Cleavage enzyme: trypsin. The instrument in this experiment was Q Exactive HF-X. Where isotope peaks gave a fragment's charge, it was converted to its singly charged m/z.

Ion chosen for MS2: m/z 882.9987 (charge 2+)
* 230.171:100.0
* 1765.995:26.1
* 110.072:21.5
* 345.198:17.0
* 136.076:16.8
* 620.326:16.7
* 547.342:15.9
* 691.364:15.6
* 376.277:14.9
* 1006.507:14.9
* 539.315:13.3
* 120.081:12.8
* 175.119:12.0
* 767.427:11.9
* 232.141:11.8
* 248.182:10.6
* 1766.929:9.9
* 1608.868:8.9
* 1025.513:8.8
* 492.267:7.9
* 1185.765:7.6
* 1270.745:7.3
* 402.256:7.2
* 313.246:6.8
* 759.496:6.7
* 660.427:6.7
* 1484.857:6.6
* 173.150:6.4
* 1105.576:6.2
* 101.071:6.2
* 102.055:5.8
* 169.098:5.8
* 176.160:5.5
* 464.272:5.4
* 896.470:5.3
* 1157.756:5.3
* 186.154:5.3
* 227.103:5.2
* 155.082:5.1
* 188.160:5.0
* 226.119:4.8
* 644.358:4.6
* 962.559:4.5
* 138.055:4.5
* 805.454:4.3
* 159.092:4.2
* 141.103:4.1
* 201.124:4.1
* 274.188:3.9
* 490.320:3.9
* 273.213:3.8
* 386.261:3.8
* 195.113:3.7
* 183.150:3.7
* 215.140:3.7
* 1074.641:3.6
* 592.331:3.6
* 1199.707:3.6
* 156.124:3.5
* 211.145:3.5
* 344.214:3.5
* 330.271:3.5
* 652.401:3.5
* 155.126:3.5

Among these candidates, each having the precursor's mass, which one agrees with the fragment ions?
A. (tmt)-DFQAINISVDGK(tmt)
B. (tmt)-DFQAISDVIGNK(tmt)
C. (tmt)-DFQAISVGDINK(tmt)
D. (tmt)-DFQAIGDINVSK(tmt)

(tmt)-DFQAISDVIGNK(tmt), listed as B. Counting the matched b and y ions gives 6 for A, 12 for B, 7 for C and 6 for D.

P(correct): 0.99
Interpreted peaks:
- 101.071: immonium Q
- 120.081: immonium F
- 230.171: cleaved tag
- 345.198: b1+
- 376.277: y1+
- 464.272: a2+
- 490.320: y2+
- 492.267: b2+
- 547.342: y3+
- 592.331: a3+
- 620.326: b3+
- 660.427: y4+
- 691.364: b4+
- 759.496: y5+
- 1006.507: b7+
- 1074.641: y8+
- 1105.576: b8+